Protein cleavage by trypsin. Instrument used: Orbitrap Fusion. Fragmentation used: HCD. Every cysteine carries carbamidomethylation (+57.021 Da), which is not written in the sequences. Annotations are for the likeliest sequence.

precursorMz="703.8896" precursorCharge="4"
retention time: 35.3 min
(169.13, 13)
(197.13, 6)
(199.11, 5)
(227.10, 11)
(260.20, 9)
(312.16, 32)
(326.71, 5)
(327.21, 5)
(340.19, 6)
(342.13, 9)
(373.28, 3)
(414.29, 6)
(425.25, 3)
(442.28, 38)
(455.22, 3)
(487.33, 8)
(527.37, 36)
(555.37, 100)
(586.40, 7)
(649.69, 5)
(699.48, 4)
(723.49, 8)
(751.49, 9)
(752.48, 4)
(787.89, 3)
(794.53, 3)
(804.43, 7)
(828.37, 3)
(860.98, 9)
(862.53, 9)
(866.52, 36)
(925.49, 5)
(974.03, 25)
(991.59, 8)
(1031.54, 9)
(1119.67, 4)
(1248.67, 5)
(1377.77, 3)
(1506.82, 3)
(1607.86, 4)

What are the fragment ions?
mz,ion
169.13,int PV-28
197.13,int PV
199.11,int PE-28
227.10,int PE
260.20,y2
312.16,int PVD
326.71,b6^2
340.19,int PEL
342.13,int DPE
373.28,y3
414.29,a4
425.25,b4-17
442.28,b4
455.22,int DPEL
487.33,y4
527.37,a5
555.37,b5
586.40,y5
649.69,y16^3
699.48,y6
723.49,a7
751.49,b7
804.43,y13^2
860.98,y14^2
866.52,b8
925.49,y15^2
974.03,y16^2
991.59,y8
1031.54,y17^2
1377.77,y11
1506.82,y12
1607.86,y13

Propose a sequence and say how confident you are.
#1 RTLAIPVDPELTEEEKEYIVNILK (99%)

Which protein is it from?
DegT/DnrJ/EryC1/StrS aminotransferase family protein (degT, D5RFH1), residues 376 to 399.

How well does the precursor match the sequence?
The expected m/z is 703.8890, making the error +0.8 ppm.

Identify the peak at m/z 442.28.
You are looking at b4 at m/z 442.28, which corresponds to the first 4 residues (RTLA), charge 1+.